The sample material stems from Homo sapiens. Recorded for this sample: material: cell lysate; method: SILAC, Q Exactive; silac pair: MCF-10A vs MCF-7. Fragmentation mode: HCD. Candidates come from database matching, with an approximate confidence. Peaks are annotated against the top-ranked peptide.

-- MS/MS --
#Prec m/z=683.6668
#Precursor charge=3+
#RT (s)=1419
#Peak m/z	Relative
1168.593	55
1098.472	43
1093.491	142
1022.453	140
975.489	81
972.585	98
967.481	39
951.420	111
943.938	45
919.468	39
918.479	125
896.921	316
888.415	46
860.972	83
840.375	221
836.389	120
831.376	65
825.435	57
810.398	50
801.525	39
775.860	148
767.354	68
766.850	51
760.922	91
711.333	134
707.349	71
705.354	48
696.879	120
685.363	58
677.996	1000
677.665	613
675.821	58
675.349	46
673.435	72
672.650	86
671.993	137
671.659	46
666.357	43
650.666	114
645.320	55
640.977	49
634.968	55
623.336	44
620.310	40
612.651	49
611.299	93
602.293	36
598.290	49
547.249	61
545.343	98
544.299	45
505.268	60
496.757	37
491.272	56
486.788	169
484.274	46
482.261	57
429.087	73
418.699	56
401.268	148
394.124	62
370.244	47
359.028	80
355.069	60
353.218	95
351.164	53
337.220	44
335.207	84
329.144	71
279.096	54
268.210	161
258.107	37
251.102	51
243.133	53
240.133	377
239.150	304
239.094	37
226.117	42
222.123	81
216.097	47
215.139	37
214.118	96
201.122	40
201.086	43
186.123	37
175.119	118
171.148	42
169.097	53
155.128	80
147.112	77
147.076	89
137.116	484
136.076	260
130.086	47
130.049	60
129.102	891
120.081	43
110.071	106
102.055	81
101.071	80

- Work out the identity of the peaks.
  147.112 is y1; 491.272 is y4; 620.310 is y5; 707.349 is y6; 836.389 is y7; 418.699 is y7 2+; 951.420 is y8; 1022.453 is y9; 1093.491 is y10; 547.249 is y10 2+; 611.299 is y11 2+; 675.821 is y12 2+; 711.333 is y13 2+; 775.860 is y14 2+; 840.375 is y15 2+; 896.921 is y16 2+; 640.977 is y17 3+; 370.244 is b3; 129.102 is y1-H2O; 130.086 is y1-NH3; 602.293 is y11-H2O 2+; 766.850 is y14-H2O 2+; 831.376 is y15-H2O 2+; 888.415 is y16-NH3 2+; 239.150 is b2-H2O; 240.133 is b2-NH3; 120.081 is b2-H2O 2+; 353.218 is b3-NH3; 482.261 is b4-NH3; 810.398 is b7-H2O; 505.268 is b9-H2O 2+; 101.071 is a1; 677.665 is parent-H2O 3+; 677.996 is parent-NH3 3+; 201.086 is internal EA; 215.139 is internal LE-CO; 243.133 is internal LE; 258.107 is internal AAD; 102.055 is immonium E; 767.354 is y14-H2O 2+ isotope

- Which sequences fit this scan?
    QKLEEAEKAADESERGMK [0.99]